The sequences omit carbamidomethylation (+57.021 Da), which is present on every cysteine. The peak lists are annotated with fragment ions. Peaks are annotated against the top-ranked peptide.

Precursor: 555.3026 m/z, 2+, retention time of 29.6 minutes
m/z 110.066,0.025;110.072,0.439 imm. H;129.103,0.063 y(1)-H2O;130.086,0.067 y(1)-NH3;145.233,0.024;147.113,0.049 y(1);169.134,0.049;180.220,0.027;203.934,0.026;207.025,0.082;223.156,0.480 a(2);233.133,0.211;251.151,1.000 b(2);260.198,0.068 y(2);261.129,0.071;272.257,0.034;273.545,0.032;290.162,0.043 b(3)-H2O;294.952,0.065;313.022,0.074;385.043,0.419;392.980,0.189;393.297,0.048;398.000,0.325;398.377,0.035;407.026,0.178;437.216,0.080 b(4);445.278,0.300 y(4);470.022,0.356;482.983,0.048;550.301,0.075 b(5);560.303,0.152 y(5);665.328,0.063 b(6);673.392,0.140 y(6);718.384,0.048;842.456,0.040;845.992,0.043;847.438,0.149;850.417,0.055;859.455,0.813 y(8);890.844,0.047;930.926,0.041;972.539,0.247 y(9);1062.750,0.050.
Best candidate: HLGELN(deam)GQLK - very high
Molecular formula: C48H80N14O16
Calculated monoisotopic mass: 1108.5877 Da
Explained intensity: 59%
Backbone bonds with an ion: 7 of 9
Taxon: Homo sapiens
Residues whose order the peaks leave open: G3-E4, G7-Q8

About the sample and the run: The origin of the sample is Homo sapiens. The proteins underwent trypsin digestion. Method used for fragmentation: HCD.